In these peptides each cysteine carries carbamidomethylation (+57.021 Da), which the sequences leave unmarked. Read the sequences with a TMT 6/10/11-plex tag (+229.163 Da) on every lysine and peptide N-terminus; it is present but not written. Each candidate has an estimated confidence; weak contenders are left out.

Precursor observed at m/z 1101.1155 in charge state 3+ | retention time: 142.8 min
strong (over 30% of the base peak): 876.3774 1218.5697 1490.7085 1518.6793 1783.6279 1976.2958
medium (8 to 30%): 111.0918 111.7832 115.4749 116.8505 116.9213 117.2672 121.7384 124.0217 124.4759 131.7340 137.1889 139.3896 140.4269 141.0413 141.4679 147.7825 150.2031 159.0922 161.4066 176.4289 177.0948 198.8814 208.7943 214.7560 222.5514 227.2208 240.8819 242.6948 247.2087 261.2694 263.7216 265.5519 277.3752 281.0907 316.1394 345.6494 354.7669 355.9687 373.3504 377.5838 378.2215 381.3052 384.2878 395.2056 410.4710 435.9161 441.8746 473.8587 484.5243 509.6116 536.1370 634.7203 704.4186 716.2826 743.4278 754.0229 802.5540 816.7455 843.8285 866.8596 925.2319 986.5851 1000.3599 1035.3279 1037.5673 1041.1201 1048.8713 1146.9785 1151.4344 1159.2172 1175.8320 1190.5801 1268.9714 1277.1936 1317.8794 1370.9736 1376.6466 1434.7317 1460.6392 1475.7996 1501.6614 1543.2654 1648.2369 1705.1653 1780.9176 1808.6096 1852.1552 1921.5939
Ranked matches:
1. LREDCWEWNPCTCNCDGSWNCPR (confidence 60%)
Fragment assignments: y7+ at 876.3774; y9+ at 1151.4344; y14+ at 1783.6279; b4+ at 743.4278; b7+ at 1218.5697; b9+ at 1518.6793; b9-NH3+ at 1501.6614; b15-H2O++ at 1146.9785; a7+ at 1190.5801; a9+ at 1490.7085; immonium W at 159.0922

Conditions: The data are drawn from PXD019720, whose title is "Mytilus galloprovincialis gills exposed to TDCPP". The sample comes from Mytilus galloprovincialis. The sample: run type: fraction series; material: gills; mixed conditions: control, solvent control (acetone) and TDCPP 10 µg/L at 7 and 28 days; extract: high pH reversed-phase peptide fraction; fraction: fraction 5. Protease: trypsin. Note that the instrument was LTQ Orbitrap Elite.